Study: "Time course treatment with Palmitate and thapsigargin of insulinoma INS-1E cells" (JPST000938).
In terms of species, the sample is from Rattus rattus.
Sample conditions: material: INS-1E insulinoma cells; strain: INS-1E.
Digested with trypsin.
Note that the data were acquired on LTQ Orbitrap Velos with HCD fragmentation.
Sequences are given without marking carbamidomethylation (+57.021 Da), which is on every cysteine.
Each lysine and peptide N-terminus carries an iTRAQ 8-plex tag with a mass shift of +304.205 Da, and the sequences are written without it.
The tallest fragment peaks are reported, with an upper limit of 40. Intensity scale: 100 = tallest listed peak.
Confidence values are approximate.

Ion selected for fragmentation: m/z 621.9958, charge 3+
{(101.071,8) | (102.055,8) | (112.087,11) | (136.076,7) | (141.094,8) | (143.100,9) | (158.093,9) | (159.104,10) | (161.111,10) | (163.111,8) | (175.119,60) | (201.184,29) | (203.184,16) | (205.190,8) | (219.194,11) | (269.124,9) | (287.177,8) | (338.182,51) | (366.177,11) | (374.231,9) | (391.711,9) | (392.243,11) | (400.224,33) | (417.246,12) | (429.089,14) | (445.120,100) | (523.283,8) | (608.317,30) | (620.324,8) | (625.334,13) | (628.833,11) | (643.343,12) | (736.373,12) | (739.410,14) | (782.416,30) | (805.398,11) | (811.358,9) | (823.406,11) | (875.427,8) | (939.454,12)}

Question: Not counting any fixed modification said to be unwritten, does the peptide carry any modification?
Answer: Nope.

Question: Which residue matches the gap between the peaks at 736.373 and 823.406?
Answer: The match is serine (S): gap 87.033, residue mass 87.032.

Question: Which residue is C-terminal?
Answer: R = arginine.

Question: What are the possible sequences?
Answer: STDQSLEPERLER, 99%

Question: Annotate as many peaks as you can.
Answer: imm(Q) 101.071 | imm(E) 102.055 | imm(R-NH3) 112.087 | y1-NH3 158.093 | y1 175.119 | y4++ 287.177 | y6-NH3++ 391.711 | b1 392.243 | y6++ 400.224 | y3 417.246 | b3 608.317 | y10-NH3++ 620.324 | internal PERLE 625.334 | y10++ 628.833 | b4 736.373 | y6-NH3 782.416 | b5-H2O 805.398 | b5 823.406